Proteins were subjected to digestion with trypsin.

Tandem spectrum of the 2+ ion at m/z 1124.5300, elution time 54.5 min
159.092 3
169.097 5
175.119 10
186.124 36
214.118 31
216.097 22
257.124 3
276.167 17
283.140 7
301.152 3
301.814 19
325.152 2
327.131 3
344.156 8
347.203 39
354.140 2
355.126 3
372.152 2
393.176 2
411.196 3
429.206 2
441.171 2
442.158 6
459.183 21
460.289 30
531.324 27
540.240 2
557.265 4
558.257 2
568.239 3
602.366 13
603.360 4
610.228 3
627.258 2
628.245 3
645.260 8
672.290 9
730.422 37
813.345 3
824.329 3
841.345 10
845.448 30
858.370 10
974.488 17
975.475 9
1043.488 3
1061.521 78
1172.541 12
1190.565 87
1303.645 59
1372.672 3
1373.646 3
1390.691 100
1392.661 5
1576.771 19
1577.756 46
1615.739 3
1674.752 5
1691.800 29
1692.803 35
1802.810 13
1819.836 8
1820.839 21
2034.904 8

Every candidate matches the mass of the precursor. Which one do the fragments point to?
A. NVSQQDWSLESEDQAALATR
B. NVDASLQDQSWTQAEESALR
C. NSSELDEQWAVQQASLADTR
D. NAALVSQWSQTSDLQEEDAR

A, peptide NVSQQDWSLESEDQAALATR. Series b and y, matched ions: 23 for A, 5 for B, 2 for C and 2 for D.

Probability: 0.99
Fragment ions: [(159.092, "imm(W)"), (175.119, "y1"), (186.124, "a2"), (214.118, "b2"), (216.097, "internal-SQ"), (257.124, "internal-QQ"), (276.167, "y2"), (283.140, "b3-H2O"), (301.152, "b3"), (344.156, "internal-SQQ"), (347.203, "y3"), (372.152, "internal-QQD"), (411.196, "b4-H2O"), (429.206, "b4"), (459.183, "internal-SQQD"), (460.289, "y4"), (531.324, "y5"), (540.240, "b5-NH3"), (557.265, "b5"), (602.366, "y6"), (672.290, "b6"), (730.422, "y7"), (841.345, "b7-NH3"), (845.448, "y8"), (858.370, "b7"), (974.488, "y9"), (1061.521, "y10"), (1172.541, "y11-H2O"), (1190.565, "y11"), (1303.645, "y12"), (1372.672, "y13-H2O"), (1373.646, "y13-NH3"), (1390.691, "y13"), (1576.771, "y14"), (1674.752, "y15-NH3"), (1691.800, "y15"), (1692.803, "y15 13C"), (1802.810, "y16-NH3"), (1819.836, "y16"), (2034.904, "y18")]